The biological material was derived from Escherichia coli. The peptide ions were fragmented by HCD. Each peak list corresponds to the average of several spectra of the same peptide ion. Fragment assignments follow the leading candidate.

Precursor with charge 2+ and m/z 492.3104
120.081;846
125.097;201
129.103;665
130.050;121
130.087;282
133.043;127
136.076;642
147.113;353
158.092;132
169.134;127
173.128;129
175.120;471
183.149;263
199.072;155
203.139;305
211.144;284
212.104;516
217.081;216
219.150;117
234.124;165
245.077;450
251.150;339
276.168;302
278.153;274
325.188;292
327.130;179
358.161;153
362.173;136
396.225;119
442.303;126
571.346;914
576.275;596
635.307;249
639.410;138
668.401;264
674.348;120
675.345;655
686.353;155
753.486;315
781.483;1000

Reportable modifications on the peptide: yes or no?
No, none to report.

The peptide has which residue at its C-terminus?
Alanine, A.

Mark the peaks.
203.139  y2
442.303  b4
571.346  b5
668.401  b6
753.486  a7
781.483  b7

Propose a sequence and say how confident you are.
KLSLEPLIA
Est. probability: 0.99

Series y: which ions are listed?
y2.